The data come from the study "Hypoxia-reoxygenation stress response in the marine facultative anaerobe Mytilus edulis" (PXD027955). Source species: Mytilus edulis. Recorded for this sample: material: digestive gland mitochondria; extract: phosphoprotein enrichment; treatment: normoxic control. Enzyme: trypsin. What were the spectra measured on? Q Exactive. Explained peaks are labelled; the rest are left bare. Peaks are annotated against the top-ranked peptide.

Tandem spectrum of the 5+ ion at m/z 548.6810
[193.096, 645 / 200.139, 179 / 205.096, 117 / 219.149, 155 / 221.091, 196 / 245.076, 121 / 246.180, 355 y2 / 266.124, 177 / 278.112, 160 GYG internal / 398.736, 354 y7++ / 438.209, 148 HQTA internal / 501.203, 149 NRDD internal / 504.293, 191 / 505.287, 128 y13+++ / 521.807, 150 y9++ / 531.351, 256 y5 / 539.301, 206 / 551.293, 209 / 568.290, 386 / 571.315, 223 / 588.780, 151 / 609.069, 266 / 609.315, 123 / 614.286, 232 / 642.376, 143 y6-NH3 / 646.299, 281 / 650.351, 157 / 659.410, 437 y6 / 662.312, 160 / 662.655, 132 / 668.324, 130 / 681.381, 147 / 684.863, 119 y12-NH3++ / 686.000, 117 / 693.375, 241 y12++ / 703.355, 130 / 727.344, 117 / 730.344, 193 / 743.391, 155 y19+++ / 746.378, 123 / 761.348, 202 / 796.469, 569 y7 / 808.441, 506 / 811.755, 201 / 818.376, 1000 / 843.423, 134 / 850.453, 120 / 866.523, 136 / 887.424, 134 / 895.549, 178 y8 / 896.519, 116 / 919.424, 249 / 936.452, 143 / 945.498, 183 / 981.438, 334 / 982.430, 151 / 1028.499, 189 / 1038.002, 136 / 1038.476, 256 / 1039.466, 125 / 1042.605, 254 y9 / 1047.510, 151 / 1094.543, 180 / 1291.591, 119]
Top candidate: SGYGFINRDDTKEDVFVHQTAIVK (90%)
Formula: C122H187N33O39 | Theoretical neutral mass: 2738.3664 Da | Error: +0.8 ppm | Explained intensity: 27% | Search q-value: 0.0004 | Order not fixed by the main ion series: S1-F5, I6-T11, E13-V15, T20-I22, V23-K24